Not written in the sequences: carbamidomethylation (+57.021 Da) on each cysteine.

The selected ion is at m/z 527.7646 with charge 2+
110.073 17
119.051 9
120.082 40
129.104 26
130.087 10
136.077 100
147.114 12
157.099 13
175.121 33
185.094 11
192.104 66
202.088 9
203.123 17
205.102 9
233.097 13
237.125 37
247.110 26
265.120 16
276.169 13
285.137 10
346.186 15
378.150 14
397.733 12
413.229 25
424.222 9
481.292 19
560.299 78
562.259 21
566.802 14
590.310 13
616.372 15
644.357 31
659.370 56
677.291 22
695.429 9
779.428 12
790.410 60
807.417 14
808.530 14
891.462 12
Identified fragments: y1 = 175.121 | y2 = 276.169 | y3 = 413.229 | y4 = 560.299 | y5 = 659.370 | y6 = 790.410 | y7 = 891.462 | b2 = 265.120 | b2-H2O = 247.110 | b3-H2O = 378.150 | a2 = 237.125 | TM-CO internal = 205.102 | TM internal = 233.097 | FH internal = 285.137 | H immonium = 110.073 | F immonium = 120.082 | Y immonium = 136.077
Putative peptide: YTMVFHTR
Confidence: 0.99
Not ruled out: -
Mods: none
Elemental formula: C48H71N13O12S
Theoretical neutral mass: 1053.5066 Da
Species: Homo sapiens
Precursor neutral mass: 1053.515 Da

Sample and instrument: Species sampled: Homo sapiens. The digest was prepared with trypsin. Frag. method: HCD.